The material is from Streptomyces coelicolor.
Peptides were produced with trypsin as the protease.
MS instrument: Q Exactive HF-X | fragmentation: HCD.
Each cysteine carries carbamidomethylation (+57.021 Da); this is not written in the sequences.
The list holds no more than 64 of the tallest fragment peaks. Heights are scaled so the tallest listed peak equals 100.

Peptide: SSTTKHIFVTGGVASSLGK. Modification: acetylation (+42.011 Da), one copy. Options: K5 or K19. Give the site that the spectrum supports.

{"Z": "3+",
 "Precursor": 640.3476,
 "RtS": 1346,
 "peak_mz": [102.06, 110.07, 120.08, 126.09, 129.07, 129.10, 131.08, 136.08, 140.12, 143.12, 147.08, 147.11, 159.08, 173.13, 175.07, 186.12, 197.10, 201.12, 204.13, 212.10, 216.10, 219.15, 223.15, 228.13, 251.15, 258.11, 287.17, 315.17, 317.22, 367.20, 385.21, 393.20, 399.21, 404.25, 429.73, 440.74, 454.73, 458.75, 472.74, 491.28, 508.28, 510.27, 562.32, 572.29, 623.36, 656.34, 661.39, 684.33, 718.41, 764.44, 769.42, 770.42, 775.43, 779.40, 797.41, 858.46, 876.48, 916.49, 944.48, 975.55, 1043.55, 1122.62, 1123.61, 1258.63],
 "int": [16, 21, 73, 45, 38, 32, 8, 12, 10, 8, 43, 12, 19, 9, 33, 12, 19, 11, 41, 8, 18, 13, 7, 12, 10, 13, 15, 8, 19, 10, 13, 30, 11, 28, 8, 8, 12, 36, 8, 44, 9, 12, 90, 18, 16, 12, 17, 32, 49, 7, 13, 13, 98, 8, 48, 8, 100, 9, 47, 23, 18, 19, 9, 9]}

The location is K5: SSTTK(ac)HIFVTGGVASSLGK. A modification at K5 accounts for y6 at 562.32, y9 at 775.43 and y10 at 876.48, whereas one at K19 does not.

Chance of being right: 0.99
Labelled peaks:
ion	m/z
immonium H	110.07
immonium F	120.08
immonium K(ac)-NH3	126.09
y1-H2O	129.10
int(TG-CO)	131.08
immonium K(ac)	143.12
a2	147.08
y1	147.11
int(TG)	159.08
int(VT-CO)	173.13
b2	175.07
y2-H2O	186.12
int(VT)	201.12
y2	204.13
int(TGG)	216.10
int(HI-CO)	223.15
int(GVA)	228.13
int(HI)	251.15
b3-H2O	258.11
int(VTGG)	315.17
y3	317.22
b7^2	399.21
y4	404.25
y10-H2O^2	429.73
b8^2	472.74
y5	491.28
y6	562.32
y7	661.39
b6	684.33
y8	718.41
a7	769.42
y9	775.43
b7-H2O	779.40
b7	797.41
y10	876.48
a8	916.49
b8	944.48
y11	975.55
b9	1043.55
y12	1122.62
b12	1258.63